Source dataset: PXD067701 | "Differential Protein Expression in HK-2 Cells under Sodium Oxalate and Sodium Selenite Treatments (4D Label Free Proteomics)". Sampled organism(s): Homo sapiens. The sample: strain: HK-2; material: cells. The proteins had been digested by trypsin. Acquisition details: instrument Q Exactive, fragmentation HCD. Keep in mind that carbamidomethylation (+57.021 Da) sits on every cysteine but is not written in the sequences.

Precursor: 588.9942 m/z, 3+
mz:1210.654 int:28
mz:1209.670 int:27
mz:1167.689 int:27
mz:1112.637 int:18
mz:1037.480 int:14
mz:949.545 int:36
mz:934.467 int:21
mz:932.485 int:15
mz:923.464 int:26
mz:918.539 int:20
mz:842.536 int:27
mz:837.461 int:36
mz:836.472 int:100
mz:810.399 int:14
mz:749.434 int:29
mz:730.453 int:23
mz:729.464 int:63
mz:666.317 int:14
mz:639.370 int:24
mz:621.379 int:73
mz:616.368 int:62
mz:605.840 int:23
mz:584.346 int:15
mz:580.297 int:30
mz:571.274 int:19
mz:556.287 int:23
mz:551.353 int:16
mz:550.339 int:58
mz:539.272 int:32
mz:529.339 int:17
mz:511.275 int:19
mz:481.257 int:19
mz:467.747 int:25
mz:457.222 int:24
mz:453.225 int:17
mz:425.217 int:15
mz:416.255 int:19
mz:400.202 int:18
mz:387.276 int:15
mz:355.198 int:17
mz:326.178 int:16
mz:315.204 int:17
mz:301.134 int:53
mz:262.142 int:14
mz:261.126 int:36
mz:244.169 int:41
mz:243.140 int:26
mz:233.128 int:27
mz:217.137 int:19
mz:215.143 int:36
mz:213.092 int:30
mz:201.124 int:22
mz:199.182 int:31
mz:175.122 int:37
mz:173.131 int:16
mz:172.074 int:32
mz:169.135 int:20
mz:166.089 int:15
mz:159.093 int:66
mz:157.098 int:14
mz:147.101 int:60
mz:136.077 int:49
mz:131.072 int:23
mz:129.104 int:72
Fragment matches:
| m/z | ion |
|---|---|
| 129.104 | a2 |
| 136.077 | immonium Y |
| 157.098 | b2 |
| 159.093 | immonium W |
| 175.122 | y1 |
| 387.276 | y3 |
| 400.202 | internal-VWN |
| 457.222 | b4 |
| 539.272 | b5-NH3 |
| 550.339 | y4 |
| 556.287 | b5 |
| 621.379 | y5 |
| 749.434 | y6 |
| 836.472 | y7 |
| 949.545 | y8 |
| 1112.637 | y9 |
| 1209.670 | y10 |
Putative peptide: GVWNVPYISQAYVIR
How sure: 99%
Competing matches: -
Modified residues: none | Elemental formula: C84H125N21O21 | Calculated monoisotopic mass: 1763.9359 Da | Share of listed intensity explained: 37% | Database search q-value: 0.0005 | Peptide ends: one end was not made by the enzyme